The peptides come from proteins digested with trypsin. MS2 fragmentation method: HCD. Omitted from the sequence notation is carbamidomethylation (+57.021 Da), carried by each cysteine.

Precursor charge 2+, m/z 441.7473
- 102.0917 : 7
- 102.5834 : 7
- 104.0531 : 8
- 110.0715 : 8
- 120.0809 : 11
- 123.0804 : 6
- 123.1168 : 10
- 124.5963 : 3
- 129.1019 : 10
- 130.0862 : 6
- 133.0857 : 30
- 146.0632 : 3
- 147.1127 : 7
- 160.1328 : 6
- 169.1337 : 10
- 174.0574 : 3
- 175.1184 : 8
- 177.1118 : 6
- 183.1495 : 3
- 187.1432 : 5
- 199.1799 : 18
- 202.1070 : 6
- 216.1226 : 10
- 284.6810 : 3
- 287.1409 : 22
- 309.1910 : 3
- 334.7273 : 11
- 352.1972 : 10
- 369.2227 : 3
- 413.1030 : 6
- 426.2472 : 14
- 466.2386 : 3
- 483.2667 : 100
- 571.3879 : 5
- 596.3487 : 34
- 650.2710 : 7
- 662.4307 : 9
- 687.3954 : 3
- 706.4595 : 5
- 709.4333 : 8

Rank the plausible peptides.
1. [Acetyl]-MLLGGPPR, probability 0.99

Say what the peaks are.
y1 175.1184 | y3 369.2227 | y4 426.2472 | y5 483.2667 | y6 596.3487 | y7 709.4333 | b1 174.0574 | b2 287.1409 | y3-NH3 352.1972 | y5-NH3 466.2386 | a1 146.0632 | immonium M 104.0531

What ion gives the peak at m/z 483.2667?
mz=483.2667; ion=y5; description=the last 5 residues (GGPPR), charge 1+

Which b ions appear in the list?
b1 and b2.